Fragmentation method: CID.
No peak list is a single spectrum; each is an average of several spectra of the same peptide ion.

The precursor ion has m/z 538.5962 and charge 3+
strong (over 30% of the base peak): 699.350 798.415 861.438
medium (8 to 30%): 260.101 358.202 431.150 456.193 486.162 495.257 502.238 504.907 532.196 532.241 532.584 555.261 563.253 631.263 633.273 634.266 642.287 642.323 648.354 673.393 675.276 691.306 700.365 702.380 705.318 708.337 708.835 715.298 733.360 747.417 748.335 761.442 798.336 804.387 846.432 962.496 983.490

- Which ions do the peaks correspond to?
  {"699.350": "y6", "798.415": "y7", "431.150": "int PSMD", "456.193": "int GFHN", "358.202": "y3", "504.907": "y14+++", "495.257": "y4", "532.196": "b5", "700.365": "y6 M+1", "708.835": "y13++ M+1", "642.323": "y5", "708.337": "y13++", "983.490": "y9", "748.335": "y14-NH3++", "532.584": "prec-H2O+++", "631.263": "b6", "798.336": "b8-H2O"}

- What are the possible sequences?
  TPSMDVGQVGFHNPK
Estimated confidence: 0.99